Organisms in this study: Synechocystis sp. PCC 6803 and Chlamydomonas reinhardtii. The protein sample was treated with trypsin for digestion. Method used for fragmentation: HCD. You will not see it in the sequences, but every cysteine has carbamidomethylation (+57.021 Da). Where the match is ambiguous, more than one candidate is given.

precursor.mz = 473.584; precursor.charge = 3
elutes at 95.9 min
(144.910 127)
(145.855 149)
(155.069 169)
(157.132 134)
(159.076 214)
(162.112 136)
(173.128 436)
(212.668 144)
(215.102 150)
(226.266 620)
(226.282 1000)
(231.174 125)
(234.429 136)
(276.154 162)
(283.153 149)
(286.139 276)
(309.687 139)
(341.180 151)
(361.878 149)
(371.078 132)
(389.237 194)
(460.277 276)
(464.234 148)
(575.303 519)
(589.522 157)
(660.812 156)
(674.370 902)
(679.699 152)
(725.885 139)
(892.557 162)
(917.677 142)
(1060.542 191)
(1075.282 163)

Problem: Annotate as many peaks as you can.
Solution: 276.154 = y2 | 389.237 = y3 | 460.277 = y4 | 575.303 = y5 | 674.370 = y6 | 1060.542 = y10 | 159.076 = b2 | 341.180 = b4-H2O | 286.139 = internal-VAD

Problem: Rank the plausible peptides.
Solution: ASTVADSIVDALEK - 0.99

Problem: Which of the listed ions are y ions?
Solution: y2, y3, y4, y5, y6 and y10.

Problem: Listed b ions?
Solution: b2.

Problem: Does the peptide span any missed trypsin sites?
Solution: It has none.